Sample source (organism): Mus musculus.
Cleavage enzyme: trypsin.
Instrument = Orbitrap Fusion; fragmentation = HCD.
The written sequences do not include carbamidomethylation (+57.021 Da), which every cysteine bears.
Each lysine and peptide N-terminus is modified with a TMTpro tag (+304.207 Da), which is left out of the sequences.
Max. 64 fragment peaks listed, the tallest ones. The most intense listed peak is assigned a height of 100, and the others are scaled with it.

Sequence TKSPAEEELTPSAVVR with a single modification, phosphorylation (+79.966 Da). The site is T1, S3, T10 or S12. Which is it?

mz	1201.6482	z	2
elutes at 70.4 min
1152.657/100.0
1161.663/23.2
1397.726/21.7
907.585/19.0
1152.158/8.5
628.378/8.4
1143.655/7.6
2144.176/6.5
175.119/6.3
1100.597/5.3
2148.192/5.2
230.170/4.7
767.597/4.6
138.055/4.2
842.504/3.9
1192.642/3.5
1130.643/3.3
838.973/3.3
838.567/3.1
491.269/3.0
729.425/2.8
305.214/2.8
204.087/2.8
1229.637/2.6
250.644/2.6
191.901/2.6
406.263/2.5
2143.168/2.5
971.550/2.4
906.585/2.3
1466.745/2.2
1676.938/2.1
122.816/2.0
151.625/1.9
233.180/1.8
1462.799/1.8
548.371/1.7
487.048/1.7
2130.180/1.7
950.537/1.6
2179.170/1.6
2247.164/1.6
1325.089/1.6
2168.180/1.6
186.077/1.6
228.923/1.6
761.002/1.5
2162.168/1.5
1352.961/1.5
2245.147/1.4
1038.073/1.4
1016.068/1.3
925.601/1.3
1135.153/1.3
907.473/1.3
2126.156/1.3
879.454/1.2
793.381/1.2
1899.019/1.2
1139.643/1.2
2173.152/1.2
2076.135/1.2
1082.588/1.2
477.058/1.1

Supporting ion data: b1 at 406.263 and b2 at 838.567. Fit: S3, not T1. For y8 at 842.504, y10 at 1100.597 and y13 at 1397.726, S3 gives a match and placement on T10 gives none. y6 at 628.378, y10 at 1100.597 and y13 at 1397.726: consistent with S3, not with S12. It sits on S3: TKS(ph)PAEEELTPSAVVR.

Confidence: 99%
Peak labels: y1 175.119, intact tag 305.214, b1 406.263, y6 628.378, y7 729.425, b2 838.567, b10-98^2 838.973, y8 842.504, b10-17^2 879.454, b3-98 907.585, y9 971.550, b14-98^2 1016.068, y10-18 1082.588, y10 1100.597, parent-98^2 1152.657, parent-18^2 1192.642, y11 1229.637, y13 1397.726, b8-98 1462.799, y14-98 1466.745, b10-98 1676.938, b15-98 2130.180